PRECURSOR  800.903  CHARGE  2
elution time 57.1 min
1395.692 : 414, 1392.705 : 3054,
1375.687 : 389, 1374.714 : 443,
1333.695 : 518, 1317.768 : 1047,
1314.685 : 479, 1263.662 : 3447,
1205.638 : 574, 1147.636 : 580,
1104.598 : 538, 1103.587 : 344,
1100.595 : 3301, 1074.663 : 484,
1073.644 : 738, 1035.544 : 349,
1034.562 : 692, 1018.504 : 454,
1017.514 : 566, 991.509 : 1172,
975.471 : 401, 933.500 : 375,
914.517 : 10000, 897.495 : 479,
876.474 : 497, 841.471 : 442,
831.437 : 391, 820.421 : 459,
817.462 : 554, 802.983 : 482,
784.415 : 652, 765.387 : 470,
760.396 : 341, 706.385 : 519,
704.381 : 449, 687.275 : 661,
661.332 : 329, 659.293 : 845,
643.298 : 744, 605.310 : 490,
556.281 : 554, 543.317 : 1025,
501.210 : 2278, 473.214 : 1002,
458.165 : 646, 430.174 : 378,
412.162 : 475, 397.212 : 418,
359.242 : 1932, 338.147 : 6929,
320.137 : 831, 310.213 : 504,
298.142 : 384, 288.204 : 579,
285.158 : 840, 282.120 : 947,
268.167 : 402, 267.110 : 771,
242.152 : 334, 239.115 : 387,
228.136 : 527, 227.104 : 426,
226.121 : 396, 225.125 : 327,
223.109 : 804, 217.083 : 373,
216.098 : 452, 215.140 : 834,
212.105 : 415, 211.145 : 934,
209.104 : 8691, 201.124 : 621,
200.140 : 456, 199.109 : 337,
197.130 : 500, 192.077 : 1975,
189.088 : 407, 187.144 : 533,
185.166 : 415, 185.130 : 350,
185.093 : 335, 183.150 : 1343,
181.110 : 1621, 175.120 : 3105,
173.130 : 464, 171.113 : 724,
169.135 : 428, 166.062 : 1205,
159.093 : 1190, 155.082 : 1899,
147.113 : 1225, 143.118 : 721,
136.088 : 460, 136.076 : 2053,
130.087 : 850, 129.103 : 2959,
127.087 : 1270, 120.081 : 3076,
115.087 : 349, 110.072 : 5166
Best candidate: AHEYWPLVMDIAR
Reliability: 99%
Other candidates: none
Mods: none | Formula: C74H109N19O19S | Calculated mass: 1599.7868 Da | Bond coverage: 10 of 12 | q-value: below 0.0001
Assigned peaks:
m/z 110.072: H immonium
m/z 136.076: Y immonium
m/z 159.093: W immonium
m/z 175.120: y1+
m/z 181.110: a2+
m/z 183.150: internal PL-CO
m/z 185.130: internal IA
m/z 209.104: b2+
m/z 211.145: internal PL
m/z 239.115: internal HE-CO
m/z 267.110: internal HE
m/z 310.213: internal PLV
m/z 320.137: b3-H2O+
m/z 338.147: b3+
m/z 359.242: y3+
m/z 412.162: internal HEY-H2O
m/z 430.174: internal HEY
m/z 473.214: a4+
m/z 501.210: b4+
m/z 556.281: internal PLVMD
m/z 605.310: y5+
m/z 704.381: y6+
m/z 765.387: y12++
m/z 817.462: y7+
m/z 897.495: y8-NH3+
m/z 914.517: y8+
m/z 1100.595: y9+
m/z 1263.662: y10+
m/z 1375.687: y11-NH3+
m/z 1392.705: y11+
Another precursor seems to contribute: GPLGELTLNYPAEVK, charge 2, m/z 800.93; its peaks: y1+ 147.113, b2+ 155.082, b3+ 268.167, y5+ 543.317, y6+ 706.385, y7+ 820.421, y9+ 1034.562, y10+ 1147.636

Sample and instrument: Enzymatic digestion was performed using trypsin. Peptides were fragmented with HCD.